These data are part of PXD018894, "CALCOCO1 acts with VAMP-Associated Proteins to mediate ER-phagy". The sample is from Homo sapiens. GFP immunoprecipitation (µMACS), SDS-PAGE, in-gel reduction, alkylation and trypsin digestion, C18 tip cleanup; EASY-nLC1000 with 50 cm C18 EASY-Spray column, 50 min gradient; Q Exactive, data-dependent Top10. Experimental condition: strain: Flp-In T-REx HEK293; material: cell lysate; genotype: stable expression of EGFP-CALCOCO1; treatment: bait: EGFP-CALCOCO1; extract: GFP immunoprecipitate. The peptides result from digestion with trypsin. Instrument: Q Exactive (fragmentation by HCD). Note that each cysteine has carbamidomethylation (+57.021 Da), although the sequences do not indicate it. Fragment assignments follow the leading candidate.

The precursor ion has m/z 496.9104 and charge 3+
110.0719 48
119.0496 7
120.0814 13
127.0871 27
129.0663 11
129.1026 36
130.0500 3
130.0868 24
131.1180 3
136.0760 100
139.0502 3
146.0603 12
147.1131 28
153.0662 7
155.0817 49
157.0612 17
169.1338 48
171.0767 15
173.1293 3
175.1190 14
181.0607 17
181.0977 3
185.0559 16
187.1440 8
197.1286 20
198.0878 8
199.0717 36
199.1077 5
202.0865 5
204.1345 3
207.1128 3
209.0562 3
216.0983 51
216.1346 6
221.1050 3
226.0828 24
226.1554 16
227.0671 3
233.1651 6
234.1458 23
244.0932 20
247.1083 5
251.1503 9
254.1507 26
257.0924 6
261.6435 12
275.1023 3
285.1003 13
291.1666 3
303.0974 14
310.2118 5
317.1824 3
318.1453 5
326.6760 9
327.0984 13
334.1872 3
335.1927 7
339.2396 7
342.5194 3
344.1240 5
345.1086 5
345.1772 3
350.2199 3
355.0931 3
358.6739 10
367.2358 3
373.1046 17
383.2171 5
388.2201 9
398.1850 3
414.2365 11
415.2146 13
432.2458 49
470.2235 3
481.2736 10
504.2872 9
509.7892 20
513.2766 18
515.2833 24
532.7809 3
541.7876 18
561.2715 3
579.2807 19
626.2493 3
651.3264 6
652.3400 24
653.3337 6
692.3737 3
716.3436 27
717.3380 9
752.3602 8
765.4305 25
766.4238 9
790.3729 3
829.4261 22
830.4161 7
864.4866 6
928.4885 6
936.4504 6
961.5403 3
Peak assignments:
y1 +K 147.1131
y2 +S 234.1458
y3 +T 335.1927
y4 +P 432.2458
y5 +M(+15.99) 579.2807
y6 +H 716.3436
y6²⁺ 358.6739
y7 +L 829.4261
y7²⁺ 415.2146
y8 +V 928.4885
y9²⁺ +P 513.2766
y10²⁺ +G 541.7876
b2 +NE 244.0932
y1-H2O 129.1026
y1-NH3 130.0868
y2-H2O 216.1346
y3-H2O 317.1824
y4-H2O 414.2365
y5-CH4SO 515.2833
y5-H2O 561.2715
y6-CH4SO 652.3400
y6-CH4SO²⁺ 326.6760
y7-CH4SO 765.4305
y7-CH4SO²⁺ 383.2171
y10-CH4SO²⁺ 509.7892
y10-H2O²⁺ 532.7809
b2-H2O 226.0828
b2-NH3 227.0671
a2 216.0983
int GP-CO 127.0871
int GP 155.0817
int PV-CO 169.1338
int PT-H2O 181.0977
int PV 197.1286
int PT 199.1077
int LH 251.1503
int GPV 254.1507
int HM(+15.99) 285.1003
int PVL 310.2118
int YGP 318.1453
int VLH 350.2199
int GPVL 367.2358
int LHM(+15.99) 398.1850
H immonium 110.0719
Y immonium 136.0760
Best candidate: NEYGPVLHM(+15.99)PTSK
Posterior probability: 99%
Modifications: oxidation on M9 | Chemical formula: C65H101N17O21S | Monoisotopic mass: 1487.7079 Da | Matched intensity: 68% | Backbone bonds with an ion: 11 of 12 | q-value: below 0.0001 | Protein match: Pleiotropic regulator 1 (PLRG1, O43660) | Location: 50-62 | Species: Homo sapiens | Neutral mass: 1487.709 Da | Residues the ladder does not order: N1-E2